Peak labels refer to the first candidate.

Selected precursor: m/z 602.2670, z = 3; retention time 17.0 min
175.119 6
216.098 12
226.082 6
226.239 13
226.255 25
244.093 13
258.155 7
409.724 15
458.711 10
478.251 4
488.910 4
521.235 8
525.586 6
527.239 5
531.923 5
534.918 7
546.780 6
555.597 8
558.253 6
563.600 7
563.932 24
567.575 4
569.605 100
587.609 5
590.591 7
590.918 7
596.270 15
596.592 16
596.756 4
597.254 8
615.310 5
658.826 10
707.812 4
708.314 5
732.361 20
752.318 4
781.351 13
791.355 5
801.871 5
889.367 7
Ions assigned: 175.119 is y1 | 216.098 is a2 | 226.082 is b2-H2O | 244.093 is b2 | 258.155 is y4²⁺ | 409.724 is y7-H3PO4²⁺ | 458.711 is y7²⁺ | 478.251 is y8-H3PO4²⁺ | 521.235 is y12³⁺ | 527.239 is y8²⁺ | 546.780 is y9-H3PO4²⁺ | 569.605 is precursor-H3PO4³⁺ | 596.592 is precursor-NH3³⁺ | 596.756 is b10-H3PO4²⁺ | 615.310 is y10-H3PO4²⁺ | 658.826 is y11-H3PO4²⁺ | 707.812 is y11²⁺ | 708.314 is y11²⁺ 13C | 732.361 is y12-H3PO4²⁺ | 781.351 is y12²⁺ | 889.367 is b7
Sequence: NEFSHHHPHS(+79.97)PSRR
Probability correct: 95%
Runners-up: none
Mods: phosphorylation on S10; Chemical formula: C73H106N29O24P; Calculated monoisotopic mass: 1803.7703 Da; Precursor mass error: +4.9 ppm; Explained intensity: 63%; Backbone bonds with an ion: 6 of 13; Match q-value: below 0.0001; Neutral mass: 1803.779 Da; Residues whose order the peaks leave open: N1-E2, S4-H6, P8-S10, P11-R13

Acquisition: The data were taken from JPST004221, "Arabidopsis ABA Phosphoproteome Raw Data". The biological material was derived from Arabidopsis thaliana. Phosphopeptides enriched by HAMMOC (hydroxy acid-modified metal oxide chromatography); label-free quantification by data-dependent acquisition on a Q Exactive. Experimental condition: strain: Col-0; genotype: wild type; material: shoot; treatment: abscisic acid (ABA); dose: 50 µM; time: 90 min; extract: phosphopeptide enrichment (HAMMOC). Enzyme: trypsin. Precursors were fragmented using HCD; instrument: Q Exactive.